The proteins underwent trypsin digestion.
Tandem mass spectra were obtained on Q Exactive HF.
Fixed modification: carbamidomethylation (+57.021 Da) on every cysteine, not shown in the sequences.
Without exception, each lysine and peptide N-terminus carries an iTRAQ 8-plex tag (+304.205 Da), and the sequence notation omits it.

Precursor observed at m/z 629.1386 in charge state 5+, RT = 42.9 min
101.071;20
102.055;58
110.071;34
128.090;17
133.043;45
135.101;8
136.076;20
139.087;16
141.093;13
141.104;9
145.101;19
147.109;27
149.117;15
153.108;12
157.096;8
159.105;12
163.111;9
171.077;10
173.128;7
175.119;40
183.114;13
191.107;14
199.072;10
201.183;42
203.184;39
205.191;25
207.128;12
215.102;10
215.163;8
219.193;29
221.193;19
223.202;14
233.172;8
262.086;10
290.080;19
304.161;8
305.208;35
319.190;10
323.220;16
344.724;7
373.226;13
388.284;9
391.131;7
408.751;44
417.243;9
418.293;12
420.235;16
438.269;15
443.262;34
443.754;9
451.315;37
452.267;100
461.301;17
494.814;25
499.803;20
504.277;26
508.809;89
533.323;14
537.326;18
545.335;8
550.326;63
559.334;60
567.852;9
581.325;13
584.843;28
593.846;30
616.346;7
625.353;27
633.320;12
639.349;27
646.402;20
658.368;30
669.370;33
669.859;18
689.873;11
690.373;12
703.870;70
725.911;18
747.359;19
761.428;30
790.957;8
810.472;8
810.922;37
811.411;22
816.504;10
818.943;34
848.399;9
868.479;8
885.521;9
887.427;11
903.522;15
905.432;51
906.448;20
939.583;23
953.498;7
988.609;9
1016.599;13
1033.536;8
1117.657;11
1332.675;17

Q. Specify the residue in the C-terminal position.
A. That is arginine (R).

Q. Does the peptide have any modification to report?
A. No modifications to list.

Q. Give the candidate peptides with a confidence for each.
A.
1. RQVQSLTCEVDALKGTNESLER	high

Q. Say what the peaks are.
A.
imm(Q): 101.071
imm(E): 102.055
imm(C(cam)): 133.043
y1: 175.119
int. VD: 215.102
int. TC: 262.086
int. CE: 290.080
y2: 304.161
b3^2: 344.724
int. TCE: 391.131
b4^2: 408.751
y3: 417.243
b5-H2O^2: 443.262
b5-NH3^2: 443.754
b5^2: 452.267
b6-H2O^2: 499.803
y4: 504.277
b6^2: 508.809
b7-H2O^2: 550.326
b7^2: 559.334
y5: 633.320
b8^2: 639.349
y9^2: 669.370
b9^2: 703.870
y10^2: 725.911
y6: 747.359
y11^2: 761.428
b11^2: 810.922
b4: 816.504
y12^2: 818.943
y7: 848.399
y13^2: 868.479
b5-H2O: 885.521
y8-H2O: 887.427
b5: 903.522
y8: 905.432
b6: 1016.599
b7: 1117.657
y21-NH3^2: 1332.675

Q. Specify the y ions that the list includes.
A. y1, y2, y3, y4, y5, y6, y7, y8, y9, y10, y11, y12 and y13.

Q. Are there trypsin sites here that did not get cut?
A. Cleavage did not occur after R1 and K14; the total is 2.

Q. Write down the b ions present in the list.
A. b3, b4, b5, b6, b7, b8, b9 and b11.